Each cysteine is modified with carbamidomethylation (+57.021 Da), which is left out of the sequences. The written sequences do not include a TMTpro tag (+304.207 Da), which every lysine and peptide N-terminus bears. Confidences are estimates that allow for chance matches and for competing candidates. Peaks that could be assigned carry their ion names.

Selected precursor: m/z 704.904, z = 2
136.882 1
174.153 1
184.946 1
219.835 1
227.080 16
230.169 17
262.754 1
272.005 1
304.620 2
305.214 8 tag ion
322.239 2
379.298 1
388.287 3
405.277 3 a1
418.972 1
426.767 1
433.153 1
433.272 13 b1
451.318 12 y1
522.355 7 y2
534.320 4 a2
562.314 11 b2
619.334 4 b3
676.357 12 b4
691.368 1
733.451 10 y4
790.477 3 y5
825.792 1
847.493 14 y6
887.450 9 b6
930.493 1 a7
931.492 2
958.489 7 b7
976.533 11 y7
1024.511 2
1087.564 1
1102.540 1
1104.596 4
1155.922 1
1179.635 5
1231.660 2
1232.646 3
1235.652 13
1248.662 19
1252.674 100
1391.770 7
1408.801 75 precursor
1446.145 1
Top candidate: QEGGPNAK [0.99]
Molecular formula: C48[13C]14H103N13[15N]4O19; Calculated monoisotopic mass: 1407.7967 Da; Share of listed intensity explained: 49%; Backbone bonds with an ion: 6 of 7; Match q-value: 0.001; Observed mass: 1407.793 Da

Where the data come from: Digested with trypsin. Instrument of acquisition: Orbitrap Exploris 480. Where isotope peaks gave a fragment's charge, it was converted to its singly charged m/z.